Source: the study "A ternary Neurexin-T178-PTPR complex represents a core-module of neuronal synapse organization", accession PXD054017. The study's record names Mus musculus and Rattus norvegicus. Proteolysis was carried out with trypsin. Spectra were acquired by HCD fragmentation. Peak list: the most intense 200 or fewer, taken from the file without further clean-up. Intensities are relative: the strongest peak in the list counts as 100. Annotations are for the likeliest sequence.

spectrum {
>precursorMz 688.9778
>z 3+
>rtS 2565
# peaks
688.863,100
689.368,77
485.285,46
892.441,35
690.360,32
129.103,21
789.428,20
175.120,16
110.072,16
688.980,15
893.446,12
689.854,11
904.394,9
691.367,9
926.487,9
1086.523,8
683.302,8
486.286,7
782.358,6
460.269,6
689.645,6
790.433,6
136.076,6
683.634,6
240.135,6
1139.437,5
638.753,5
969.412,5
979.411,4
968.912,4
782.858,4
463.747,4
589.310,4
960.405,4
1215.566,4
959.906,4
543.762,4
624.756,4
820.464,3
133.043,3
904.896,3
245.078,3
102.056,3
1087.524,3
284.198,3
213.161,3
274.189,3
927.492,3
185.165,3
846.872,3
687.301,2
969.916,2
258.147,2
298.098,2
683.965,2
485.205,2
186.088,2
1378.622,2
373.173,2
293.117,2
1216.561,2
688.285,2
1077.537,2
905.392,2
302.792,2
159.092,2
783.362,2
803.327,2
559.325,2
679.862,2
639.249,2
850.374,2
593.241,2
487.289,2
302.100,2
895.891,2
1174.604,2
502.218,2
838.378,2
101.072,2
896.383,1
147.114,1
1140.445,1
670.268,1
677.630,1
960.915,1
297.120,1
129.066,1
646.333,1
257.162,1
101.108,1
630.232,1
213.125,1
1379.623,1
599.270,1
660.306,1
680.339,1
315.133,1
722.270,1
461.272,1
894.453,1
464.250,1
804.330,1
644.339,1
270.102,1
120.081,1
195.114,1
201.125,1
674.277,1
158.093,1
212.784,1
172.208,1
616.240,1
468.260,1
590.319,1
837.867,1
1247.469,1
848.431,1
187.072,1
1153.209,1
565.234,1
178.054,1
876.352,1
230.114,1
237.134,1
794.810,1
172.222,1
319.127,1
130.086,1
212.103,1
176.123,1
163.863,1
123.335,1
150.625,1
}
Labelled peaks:
* 175.120 = y1
* 274.189 = y2
* 460.269 = y3
* 589.310 = y4
* 789.428 = y6
* 926.487 = y7
* 463.747 = y7 2+
* 1086.523 = y8
* 543.762 = y8 2+
* 1215.566 = y9
* 1378.622 = y10
* 782.358 = y12 2+
* 846.872 = y13 2+
* 904.394 = y14 2+
* 968.912 = y15 2+
* 258.147 = b2
* 373.173 = b3
* 502.218 = b4
* 687.301 = b6
* 850.374 = b7
* 979.411 = b8
* 1139.437 = b9
* 638.753 = b10 2+
* 803.327 = b13 2+
* 158.093 = y1-NH3
* 257.162 = y2-NH3
* 599.270 = y9-H2O 2+
* 837.867 = y13-H2O 2+
* 838.378 = y13-NH3 2+
* 895.891 = y14-NH3 2+
* 959.906 = y15-H2O 2+
* 240.135 = b2-H2O
* 670.268 = b6-NH3
* 630.232 = b10-NH3 2+
* 794.810 = b13-NH3 2+
* 101.108 = a1
* 683.302 = p-NH3 3+
* 688.980 = p 3+
* 186.088 = internal GQ
* 187.072 = internal EG
* 201.125 = internal VT
* 237.134 = internal HV
* 245.078 = internal ED
* 270.102 = internal C[Carbamidomethyl]H-CO
* 293.117 = internal YE
* 297.120 = internal EGQ-H2O
* 298.098 = internal C[Carbamidomethyl]H
* 302.100 = internal DEG
* 315.133 = internal EGQ
* 101.072 = immonium Q
* 102.056 = immonium E
* 110.072 = immonium H
* 133.043 = immonium C(cam)
* 136.076 = immonium Y
* 159.092 = immonium W
* 176.123 = y1 isotope
* 461.272 = y3 isotope
* 464.250 = y7 2+ isotope
* 590.319 = y4 isotope
* 683.634 = p-NH3 3+ isotope
* 683.965 = p-NH3 3+ 2nd isotope
* 782.858 = y12 2+ isotope
* 783.362 = y12 2+ 2nd isotope
* 790.433 = y6 isotope
* 904.896 = y14 2+ isotope
* 905.392 = y14 2+ 2nd isotope
* 927.492 = y7 isotope
* 960.405 = y15-H2O 2+ isotope
* 960.915 = y15-H2O 2+ 2nd isotope
* 969.412 = y15 2+ isotope
* 969.916 = y15 2+ 2nd isotope
* 1087.524 = y8 isotope
* 1140.445 = b9 isotope
* 1216.561 = y9 isotope
* 1379.623 = y10 isotope
Top hit: KEDEGQYEC[Carbamidomethyl]HVTEWVR
Match confidence: 99%
Modifications: carbamidomethylation on C9 | Molecular formula: C88H129N25O31S | Monoisotopic mass: 2063.9007 Da | Bond coverage: 13 of 15 | Precursor neutral mass: 2063.912 Da